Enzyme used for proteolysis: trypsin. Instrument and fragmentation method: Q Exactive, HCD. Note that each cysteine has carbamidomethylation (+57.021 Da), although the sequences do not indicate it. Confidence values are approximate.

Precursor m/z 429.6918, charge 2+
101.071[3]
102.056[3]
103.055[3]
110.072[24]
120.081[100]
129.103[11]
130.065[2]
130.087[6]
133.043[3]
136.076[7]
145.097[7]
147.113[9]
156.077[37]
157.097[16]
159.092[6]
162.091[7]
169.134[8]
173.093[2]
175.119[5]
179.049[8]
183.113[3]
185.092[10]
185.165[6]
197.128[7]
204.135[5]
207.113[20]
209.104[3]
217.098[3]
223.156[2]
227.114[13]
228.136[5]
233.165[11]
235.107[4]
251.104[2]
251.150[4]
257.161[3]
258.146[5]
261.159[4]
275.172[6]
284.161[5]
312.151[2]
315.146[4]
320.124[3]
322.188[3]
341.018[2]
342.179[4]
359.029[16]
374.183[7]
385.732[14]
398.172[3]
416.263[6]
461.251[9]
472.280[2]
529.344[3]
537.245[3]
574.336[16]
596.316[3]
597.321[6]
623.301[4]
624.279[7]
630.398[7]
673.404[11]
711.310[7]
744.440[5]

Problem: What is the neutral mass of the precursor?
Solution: That works out to 857.369 Da: (m/z − 1.00728) × 2.

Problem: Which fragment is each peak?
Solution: 156.077: y1; 227.114: y2; 374.183: y3; 537.245: y4; 624.279: y5; 711.310: y6; 235.107: b2; 209.104: y2-H2O; 217.098: b2-H2O; 207.113: a2; 251.104: int SY; 398.172: int SYF; 110.072: immonium H; 120.081: immonium F; 136.076: immonium Y

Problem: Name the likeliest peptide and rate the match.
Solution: FSSYFAH
Posterior probability: 99%

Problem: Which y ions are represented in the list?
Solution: y1, y2, y3, y4, y5 and y6.

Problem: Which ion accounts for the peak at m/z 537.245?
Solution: m/z 537.245 is due to y4, that is, the last 4 residues (YFAH), charge 1+.

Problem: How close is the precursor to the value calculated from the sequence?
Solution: The mass error is -2.0 ppm, as the calculated m/z is 429.6927.